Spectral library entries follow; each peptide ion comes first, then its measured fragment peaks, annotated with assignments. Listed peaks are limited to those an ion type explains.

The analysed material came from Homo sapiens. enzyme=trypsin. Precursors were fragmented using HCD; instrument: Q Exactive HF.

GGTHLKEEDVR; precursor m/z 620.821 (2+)
(158.093, 2%) y1-NH3;
(175.119, 12%) y1;
(223.155, 3%) int. HL-CO;
(239.114, 2%) int. TH;
(251.150, 5%) int. HL;
(257.161, 3%) y2-NH3;
(274.187, 100%) y2;
(325.162, 10%) a4;
(335.146, 5%) b4-H2O;
(352.198, 1%) int. THL;
(353.157, 17%) b4;
(389.214, 2%) y3;
(438.246, 15%) a5;
(448.231, 3%) b5-H2O;
(466.241, 18%) b5;
(502.214, 2%) int. KEED;
(513.273, 11%) y8^2+;
(518.258, 4%) y4;
(563.796, 2%) y9^2+;
(594.337, 3%) b6;
(611.813, 7%) parent-H2O^2+;
(647.300, 10%) y5;
(705.368, 3%) b7-H2O;
(775.395, 28%) y6;
(852.422, 2%) b8;
(888.479, 19%) y7;
(949.438, 4%) b9-H2O;
(967.448, 23%) b9;
(1025.538, 2%) y8;
(1066.516, 1%) b10
Estimated confidence: near certain, 99%